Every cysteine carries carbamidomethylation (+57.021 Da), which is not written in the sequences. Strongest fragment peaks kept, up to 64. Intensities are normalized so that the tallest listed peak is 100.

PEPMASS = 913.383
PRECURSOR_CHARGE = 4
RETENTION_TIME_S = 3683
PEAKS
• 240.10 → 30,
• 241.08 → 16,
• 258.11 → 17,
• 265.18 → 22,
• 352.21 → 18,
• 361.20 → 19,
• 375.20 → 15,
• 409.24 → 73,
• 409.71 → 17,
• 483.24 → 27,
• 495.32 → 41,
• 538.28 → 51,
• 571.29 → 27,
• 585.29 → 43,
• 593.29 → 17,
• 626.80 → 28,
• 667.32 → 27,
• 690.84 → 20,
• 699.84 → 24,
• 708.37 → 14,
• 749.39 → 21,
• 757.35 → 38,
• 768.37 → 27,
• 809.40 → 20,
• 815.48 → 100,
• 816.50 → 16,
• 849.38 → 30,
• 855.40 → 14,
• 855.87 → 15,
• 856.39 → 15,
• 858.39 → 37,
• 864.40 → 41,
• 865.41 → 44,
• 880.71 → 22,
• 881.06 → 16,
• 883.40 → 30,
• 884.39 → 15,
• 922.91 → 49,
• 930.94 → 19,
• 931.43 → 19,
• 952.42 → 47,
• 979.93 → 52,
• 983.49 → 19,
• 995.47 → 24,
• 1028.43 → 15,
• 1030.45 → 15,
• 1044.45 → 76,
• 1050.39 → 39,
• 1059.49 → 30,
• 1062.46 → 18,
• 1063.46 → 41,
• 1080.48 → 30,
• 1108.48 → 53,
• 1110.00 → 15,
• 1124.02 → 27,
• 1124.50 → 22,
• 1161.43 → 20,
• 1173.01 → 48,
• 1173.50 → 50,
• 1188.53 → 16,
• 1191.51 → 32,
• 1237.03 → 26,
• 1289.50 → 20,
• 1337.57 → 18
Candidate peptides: {"R(+6.02)R(+6.02)S(+79.97)TGVSFWTQDSDENEQEQQS(+79.97)DTEEGSNK(+4.03)": 0.65, "R(+6.02)R(+6.02)ST(+79.97)GVSFWTQDSDENEQEQQS(+79.97)DTEEGSNK(+4.03)": 0.25, "R(+6.02)R(+6.02)STGVS(+79.97)FWTQDSDENEQEQQS(+79.97)DTEEGSNK(+4.03)": 0.05}
Too few site-determining ions to place the modification firmly.
From protein: Protein phosphatase 1 regulatory subunit 12A (PPP1R12A, O14974) | Species: Homo sapiens | Measured neutral mass: 3649.503 Da
Annotation (best match):
internal EQ-H2O 240.10
internal EQ 258.11
y(2) 265.18
y(3) 352.21
b(6) 2+ 375.20
y(4) 409.24
b(7)-H2O 2+ 409.71
b(8)-H2O 2+ 483.24
b(4)-H3PO4 495.32
y(5) 538.28
b(9) 2+ 585.29
b(4) 593.29
b(10)-H2O 2+ 626.80
y(6) 667.32
b(11)-H2O 2+ 690.84
b(11) 2+ 699.84
b(12)-H3PO4 2+ 708.37
b(6) 749.39
b(12) 2+ 757.35
y(7) 768.37
b(14)-H3PO4 2+ 809.40
b(14)-H2O 2+ 849.38
b(14) 2+ 858.39
y(8) 883.40
b(15) 2+ 922.91
b(16)-H3PO4 2+ 930.94
y(9)-H3PO4 952.42
b(16) 2+ 979.93
b(8) 983.49
b(17)-H3PO4 2+ 995.47
b(17) 2+ 1044.45
y(9) 1050.39
b(18)-H3PO4 2+ 1059.49
y(10)-H3PO4 1080.48
b(18) 2+ 1108.48
b(19)-H3PO4 2+ 1124.02
y(10)-NH3 1161.43
b(19) 2+ 1173.01
b(20) 2+ 1237.03
y(11)-NH3 1289.50
y(12)-H3PO4 1337.57

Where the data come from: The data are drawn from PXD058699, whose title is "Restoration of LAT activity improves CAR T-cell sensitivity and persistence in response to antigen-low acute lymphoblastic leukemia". The origin of the sample is Homo sapiens. Conditions of this sample: strain: Jurkat (CD22BBz CAR clone) co-incubated with NALM6; material: cells; time: 15 min co-incubation; extract: phosphopeptides (TiO2 and Fe-NTA enrichment); fraction: high pH fraction 6. Proteins were proteolysed with trypsin. Acquisition details: instrument Q Exactive HF-X, fragmentation HCD.